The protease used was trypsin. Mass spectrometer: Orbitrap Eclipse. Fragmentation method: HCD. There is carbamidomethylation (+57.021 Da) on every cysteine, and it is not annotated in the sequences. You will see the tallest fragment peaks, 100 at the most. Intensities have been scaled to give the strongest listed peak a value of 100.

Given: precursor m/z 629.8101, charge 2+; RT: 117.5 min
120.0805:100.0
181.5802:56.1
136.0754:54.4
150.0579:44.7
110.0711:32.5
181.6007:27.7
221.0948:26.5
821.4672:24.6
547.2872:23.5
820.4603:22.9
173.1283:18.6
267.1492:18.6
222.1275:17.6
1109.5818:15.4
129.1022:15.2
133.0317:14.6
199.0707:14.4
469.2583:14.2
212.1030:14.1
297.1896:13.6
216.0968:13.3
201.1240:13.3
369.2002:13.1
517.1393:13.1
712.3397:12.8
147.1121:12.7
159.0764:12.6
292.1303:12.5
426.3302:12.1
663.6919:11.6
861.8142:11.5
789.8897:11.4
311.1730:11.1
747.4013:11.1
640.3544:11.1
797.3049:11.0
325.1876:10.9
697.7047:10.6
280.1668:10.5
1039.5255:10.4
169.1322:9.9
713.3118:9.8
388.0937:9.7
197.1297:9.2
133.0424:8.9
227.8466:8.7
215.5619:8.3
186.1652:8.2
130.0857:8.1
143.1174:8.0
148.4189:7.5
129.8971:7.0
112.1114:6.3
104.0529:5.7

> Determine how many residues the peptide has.
12 residues long.

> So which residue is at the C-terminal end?
Methionine, written M.

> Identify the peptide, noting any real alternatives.
SAGLAFSLYQAM, probability 0.99

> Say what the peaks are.
120.0805 → immonium F
136.0754 → immonium Y
150.0579 → y1+
221.0948 → y2+
547.2872 → b6+
216.0968 → b3+
712.3397 → y6+
159.0764 → b2+
311.1730 → b4-H2O+
747.4013 → b8+
104.0529 → immonium M